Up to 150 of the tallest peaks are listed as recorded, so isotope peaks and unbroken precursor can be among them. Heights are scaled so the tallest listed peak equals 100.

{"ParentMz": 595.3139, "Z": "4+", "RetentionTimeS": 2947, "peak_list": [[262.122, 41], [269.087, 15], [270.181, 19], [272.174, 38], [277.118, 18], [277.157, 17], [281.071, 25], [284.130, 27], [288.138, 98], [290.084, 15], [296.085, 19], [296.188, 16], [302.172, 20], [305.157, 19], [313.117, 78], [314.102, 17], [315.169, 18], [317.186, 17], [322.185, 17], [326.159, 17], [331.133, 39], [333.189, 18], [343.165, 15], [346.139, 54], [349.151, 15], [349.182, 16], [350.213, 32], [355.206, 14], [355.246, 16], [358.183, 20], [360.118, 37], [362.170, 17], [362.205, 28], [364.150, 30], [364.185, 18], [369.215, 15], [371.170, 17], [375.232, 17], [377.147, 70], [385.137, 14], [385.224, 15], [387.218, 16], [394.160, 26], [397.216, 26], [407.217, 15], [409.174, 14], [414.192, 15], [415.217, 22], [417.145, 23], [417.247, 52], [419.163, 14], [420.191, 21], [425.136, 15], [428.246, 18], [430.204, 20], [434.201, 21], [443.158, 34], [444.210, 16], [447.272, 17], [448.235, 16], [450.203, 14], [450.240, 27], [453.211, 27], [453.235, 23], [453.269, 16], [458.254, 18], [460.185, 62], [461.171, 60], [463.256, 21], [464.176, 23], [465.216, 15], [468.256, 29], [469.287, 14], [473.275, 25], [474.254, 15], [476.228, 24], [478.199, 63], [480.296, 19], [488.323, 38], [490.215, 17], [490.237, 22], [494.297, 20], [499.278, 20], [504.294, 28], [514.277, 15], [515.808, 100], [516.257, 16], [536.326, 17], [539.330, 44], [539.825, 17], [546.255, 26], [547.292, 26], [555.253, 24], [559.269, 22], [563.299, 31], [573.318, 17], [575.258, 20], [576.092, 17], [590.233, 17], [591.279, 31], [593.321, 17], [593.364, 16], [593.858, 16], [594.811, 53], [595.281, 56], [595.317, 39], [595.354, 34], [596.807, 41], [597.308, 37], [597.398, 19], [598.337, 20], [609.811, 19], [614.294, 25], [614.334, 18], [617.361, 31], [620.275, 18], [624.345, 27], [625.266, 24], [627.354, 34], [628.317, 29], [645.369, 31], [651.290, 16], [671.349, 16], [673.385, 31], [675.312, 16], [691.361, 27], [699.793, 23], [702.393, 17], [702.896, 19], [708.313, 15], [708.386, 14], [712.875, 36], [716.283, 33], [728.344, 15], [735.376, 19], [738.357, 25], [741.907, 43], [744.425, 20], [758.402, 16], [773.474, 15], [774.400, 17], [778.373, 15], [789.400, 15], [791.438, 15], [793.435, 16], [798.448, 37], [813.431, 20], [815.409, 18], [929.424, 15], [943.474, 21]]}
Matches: {"ASFNDTFIHVTDLSGRETLVR": 0.85}
Formula: C104H164N30O34; Calculated mass: 2377.2026 Da; Mass error: +10.0 ppm; Share of listed intensity explained: 12%; Bond coverage: 10 of 20; Organism: Hordeum vulgare; Observed mass: 2377.226 Da; Specificity: one end was not made by the enzyme; Residues whose order the peaks leave open: A1-N4, D5-F7, V10-T11, L13-G15, T18-V20
Fragment matches:
y9++: 515.808
b3-H2O: 288.138
y13++: 741.907
y4: 488.323
y14++: 798.448
y5: 617.361
y12++: 673.385
b4: 420.191
b20+++: 735.376
y10++: 573.318
y6: 773.474

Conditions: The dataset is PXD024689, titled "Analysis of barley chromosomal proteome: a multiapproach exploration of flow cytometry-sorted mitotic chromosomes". In terms of species, the sample is from Hordeum vulgare. Conditions of this sample: strain: Morex. Enzymatic digestion was performed using trypsin. Spectra from maXis.